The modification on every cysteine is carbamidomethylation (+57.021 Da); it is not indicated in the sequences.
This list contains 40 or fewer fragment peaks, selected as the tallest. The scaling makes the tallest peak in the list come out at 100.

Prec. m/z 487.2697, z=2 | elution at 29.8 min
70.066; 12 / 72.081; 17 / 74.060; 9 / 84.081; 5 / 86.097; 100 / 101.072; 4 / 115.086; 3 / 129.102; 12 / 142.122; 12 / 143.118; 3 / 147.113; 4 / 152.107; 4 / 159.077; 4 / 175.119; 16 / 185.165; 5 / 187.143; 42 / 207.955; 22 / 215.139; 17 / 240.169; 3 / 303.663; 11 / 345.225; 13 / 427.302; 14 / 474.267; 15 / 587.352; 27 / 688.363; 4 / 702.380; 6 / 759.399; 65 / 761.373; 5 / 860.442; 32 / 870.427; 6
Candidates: {"LTGDLEAVR": "99%"}
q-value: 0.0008
Observed mass: 972.525 Da
Residues the ladder does not order: A7-V8
Annotated peaks:
  72.081 imm(V)
  74.060 imm(T)
  86.097 imm(L/I)
  159.077 internal TG
  175.119 y1
  187.143 a2
  215.139 b2
  345.225 y3
  474.267 y4
  587.352 y5
  702.380 y6
  759.399 y7
  860.442 y8

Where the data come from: Sample origin: Burkholderia sp. H5.7(2011). Proteins were proteolysed with trypsin. The instrument used was Q Exactive.